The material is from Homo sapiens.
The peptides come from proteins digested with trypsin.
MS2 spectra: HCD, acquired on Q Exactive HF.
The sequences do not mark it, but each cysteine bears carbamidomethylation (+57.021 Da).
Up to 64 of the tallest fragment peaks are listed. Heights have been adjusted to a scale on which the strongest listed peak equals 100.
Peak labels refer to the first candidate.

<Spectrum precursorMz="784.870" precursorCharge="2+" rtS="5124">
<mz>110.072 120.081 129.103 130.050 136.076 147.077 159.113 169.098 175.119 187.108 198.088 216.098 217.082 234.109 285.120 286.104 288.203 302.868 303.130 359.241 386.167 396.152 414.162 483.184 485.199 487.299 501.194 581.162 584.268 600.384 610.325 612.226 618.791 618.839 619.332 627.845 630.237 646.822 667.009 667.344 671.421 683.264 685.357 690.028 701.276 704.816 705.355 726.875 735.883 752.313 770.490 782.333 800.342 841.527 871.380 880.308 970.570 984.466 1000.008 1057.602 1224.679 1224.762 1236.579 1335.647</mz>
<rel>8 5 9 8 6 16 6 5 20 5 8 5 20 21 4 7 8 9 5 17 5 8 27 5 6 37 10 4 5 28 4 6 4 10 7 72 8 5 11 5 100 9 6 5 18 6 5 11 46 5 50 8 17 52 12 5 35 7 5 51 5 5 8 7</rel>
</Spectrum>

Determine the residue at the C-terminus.
R, arginine.

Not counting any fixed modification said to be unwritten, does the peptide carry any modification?
Yes, as follows: phosphorylation on S3.

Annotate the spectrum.
y1 +R at 175.119; y2 +I at 288.203; y3 +A at 359.241; y4 +Q at 487.299; y5 +I at 600.384; y6 +A at 671.421; y7 +V at 770.490; y8 +A at 841.527; y9 +E at 970.570; y10 +S at 1057.602; b2 +TD at 217.082; y12-H3PO4++ at 627.845; y13-H3PO4++ at 685.357; b3-H3PO4 at 286.104; b4-H3PO4 at 414.162; b5-H3PO4 at 501.194; b5-H2O at 581.162; b6-H3PO4 at 630.237; b7-H3PO4 at 701.276; b8-H3PO4 at 800.342; b8-H2O at 880.308; b9-H3PO4 at 871.380; b10-H3PO4 at 984.466; prec-H3PO4++ at 735.883; int QS-H2O at 198.088; int QS at 216.098

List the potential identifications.
TDS(ph)QSEAVAIQAIR
Probability: 0.99